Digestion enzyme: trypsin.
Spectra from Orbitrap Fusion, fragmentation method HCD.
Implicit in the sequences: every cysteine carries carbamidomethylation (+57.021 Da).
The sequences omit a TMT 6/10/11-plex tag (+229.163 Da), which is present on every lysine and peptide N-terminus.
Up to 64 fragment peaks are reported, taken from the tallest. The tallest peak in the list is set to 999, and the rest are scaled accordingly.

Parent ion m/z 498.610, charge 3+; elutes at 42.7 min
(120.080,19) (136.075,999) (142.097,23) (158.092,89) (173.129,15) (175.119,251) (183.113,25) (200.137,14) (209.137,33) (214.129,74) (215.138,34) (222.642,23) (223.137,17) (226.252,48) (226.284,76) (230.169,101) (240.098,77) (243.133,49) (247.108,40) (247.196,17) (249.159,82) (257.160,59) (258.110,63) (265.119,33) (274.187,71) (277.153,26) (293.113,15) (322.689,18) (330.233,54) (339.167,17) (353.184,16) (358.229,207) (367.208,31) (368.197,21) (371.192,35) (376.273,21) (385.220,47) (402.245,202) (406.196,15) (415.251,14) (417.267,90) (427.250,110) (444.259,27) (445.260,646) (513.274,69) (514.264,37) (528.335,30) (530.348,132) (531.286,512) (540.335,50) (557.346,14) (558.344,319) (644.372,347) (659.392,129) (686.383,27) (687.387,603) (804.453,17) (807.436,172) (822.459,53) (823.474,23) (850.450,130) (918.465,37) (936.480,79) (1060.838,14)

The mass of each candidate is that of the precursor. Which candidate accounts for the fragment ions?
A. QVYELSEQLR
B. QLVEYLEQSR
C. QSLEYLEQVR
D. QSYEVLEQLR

QSLEYLEQVR (C). Counting the matched b and y ions gives 2 for A, 2 for B, 13 for C and 3 for D.

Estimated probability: 0.99
Annotated peaks: imm(Y) 136.075; b_2 445.260; b_4 687.387; y_4 531.286; y_5 644.372; b_3 558.344; y_1 175.119; b_1 358.229; y_3 402.245; y_6 807.436; a_3 530.348; b_5 850.450; a_4 659.392; b_2-18 427.250; tag ion 230.169; a_2 417.267; y_1-17 158.092; internal YL-28 249.159; y_7 936.480; internal EQ-18 240.098; y_2 274.187; y_4-18 513.274; internal EQ 258.110; y_2-17 257.160; a_1 330.233; a_5 822.459; b_3-18 540.335; internal LE 243.133; y_3-17 385.220; y_7-18 918.465; y_4-17 514.264; internal LEQ 371.192; internal LE-28 215.138; internal EY-28 265.119; internal YL 277.153; y_5^2+ 322.689; internal LEQ-18 353.184; internal EY 293.113; internal LEY 406.196